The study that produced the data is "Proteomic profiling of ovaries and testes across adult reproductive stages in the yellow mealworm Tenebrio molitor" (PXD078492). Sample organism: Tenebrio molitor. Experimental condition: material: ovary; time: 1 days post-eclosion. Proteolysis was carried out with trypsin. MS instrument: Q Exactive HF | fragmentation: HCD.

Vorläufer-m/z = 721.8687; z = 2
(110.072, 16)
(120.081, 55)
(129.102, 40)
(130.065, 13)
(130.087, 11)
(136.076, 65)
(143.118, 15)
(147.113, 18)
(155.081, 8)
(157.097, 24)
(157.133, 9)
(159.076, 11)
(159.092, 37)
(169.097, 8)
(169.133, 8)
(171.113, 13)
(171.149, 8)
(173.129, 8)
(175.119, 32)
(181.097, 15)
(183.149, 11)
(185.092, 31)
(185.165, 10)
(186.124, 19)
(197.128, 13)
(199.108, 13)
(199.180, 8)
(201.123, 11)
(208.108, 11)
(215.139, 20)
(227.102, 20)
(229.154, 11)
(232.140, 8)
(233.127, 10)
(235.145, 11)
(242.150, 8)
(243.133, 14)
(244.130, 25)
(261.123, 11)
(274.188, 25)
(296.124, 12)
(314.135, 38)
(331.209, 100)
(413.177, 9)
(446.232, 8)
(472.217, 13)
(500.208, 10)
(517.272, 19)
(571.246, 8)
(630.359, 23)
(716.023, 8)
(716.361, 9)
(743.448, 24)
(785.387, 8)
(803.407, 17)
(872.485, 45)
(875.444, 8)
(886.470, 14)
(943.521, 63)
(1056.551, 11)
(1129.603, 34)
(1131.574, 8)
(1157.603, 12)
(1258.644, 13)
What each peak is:
175.12 → y1 +R
274.19 → y2 +V
446.23 → y3 +D(cam)
517.27 → y4 +A
630.36 → y5 +I
743.45 → y6 +L
872.49 → y7 +E
943.52 → y8 +A
1129.60 → y9 +W
1258.64 → y10 +E
185.09 → b2 +SP
314.14 → b3 +E
571.25 → b5 +WA
296.12 → b3-H2O
157.10 → a2
159.09 → W immonium
Assignment: SPEWAELIAD(cam)VR
Posterior probability: 0.65
Other candidates: none of these (0.35)